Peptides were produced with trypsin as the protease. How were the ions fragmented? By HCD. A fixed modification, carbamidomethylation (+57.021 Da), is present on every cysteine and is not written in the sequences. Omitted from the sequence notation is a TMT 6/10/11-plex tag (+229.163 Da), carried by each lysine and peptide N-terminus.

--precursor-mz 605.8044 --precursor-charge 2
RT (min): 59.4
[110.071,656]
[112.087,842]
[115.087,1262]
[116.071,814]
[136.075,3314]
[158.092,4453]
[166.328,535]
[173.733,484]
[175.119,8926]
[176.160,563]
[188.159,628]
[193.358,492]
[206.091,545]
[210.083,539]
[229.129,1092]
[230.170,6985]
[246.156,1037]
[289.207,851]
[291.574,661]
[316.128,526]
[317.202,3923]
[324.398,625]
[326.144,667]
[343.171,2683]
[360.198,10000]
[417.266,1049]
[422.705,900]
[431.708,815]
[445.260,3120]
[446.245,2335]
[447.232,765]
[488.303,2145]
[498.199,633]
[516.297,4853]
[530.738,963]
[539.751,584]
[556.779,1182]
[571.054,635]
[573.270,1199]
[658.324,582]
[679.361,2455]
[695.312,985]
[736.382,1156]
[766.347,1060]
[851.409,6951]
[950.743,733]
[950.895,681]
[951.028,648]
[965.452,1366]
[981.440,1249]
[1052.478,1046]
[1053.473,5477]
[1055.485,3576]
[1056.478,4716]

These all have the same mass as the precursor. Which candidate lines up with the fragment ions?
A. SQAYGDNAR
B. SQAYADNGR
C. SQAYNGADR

Option A, SQAYGDNAR. Totals of matched b and y ions: 12 for A, 7 for B and 7 for C.

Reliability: almost certain
Peak assignments:
175.119,y1+
246.156,y2+
360.198,y3+
695.312,y6+
766.347,y7+
317.202,b1+
445.260,b2+
516.297,b3+
679.361,b4+
736.382,b5+
851.409,b6+
965.452,b7+
158.092,y1-NH3+
229.129,y2-NH3+
343.171,y3-NH3+
289.207,a1+
417.266,a2+
488.303,a3+
112.087,imm R-NH3
136.075,imm Y
230.170,tag ion